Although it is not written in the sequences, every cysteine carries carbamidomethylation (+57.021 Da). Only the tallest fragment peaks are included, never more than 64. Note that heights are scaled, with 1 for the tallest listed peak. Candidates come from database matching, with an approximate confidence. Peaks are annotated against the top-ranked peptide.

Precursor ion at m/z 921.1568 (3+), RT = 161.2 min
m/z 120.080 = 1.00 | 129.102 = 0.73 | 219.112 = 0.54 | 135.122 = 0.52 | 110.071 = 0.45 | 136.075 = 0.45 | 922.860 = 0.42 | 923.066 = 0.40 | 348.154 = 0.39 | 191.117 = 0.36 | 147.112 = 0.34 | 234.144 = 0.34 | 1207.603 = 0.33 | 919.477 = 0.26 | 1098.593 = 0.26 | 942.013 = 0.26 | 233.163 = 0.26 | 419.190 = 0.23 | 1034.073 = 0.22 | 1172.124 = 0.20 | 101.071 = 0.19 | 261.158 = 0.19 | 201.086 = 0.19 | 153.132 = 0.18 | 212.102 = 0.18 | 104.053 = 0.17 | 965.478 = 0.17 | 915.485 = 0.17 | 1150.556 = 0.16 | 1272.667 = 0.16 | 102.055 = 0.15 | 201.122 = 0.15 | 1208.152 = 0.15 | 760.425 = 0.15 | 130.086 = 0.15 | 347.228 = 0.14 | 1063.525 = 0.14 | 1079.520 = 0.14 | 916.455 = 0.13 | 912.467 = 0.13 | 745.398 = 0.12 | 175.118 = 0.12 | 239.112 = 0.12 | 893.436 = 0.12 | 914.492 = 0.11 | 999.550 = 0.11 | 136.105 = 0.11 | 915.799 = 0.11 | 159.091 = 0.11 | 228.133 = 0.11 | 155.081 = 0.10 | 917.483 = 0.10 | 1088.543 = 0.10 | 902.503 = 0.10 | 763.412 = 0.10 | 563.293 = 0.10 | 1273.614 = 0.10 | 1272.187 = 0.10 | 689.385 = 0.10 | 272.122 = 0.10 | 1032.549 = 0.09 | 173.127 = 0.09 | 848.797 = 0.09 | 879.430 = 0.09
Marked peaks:
* 102.055 = imm(E)
* 120.080 = imm(F)
* 129.102 = y1-H2O
* 130.086 = y1-NH3
* 147.112 = y1
* 191.117 = a2
* 219.112 = b2
* 234.144 = y2
* 272.122 = AEA internal
* 347.228 = y3
* 348.154 = b3
* 419.190 = b4
* 689.385 = y6
* 760.425 = y7
* 879.430 = b8
* 915.485 = parent-NH3^3+
* 942.013 = y18^2+
* 1034.073 = y20^2+
* 1098.593 = y21^2+
* 1172.124 = y22^2+
* 1272.187 = y24^2+
Proposed peptides:
* FAEAFEAIPRALAENSGVKANEVISK 90%
Molecular formula: C123H197N33O39
Calculated monoisotopic mass: 2760.4446 Da
Error: +1.4 ppm
Share of listed intensity explained: 44%
Measured neutral mass: 2760.449 Da

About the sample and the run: The sample under study is from Homo sapiens. Cleaved with trypsin. The fragments were produced by HCD.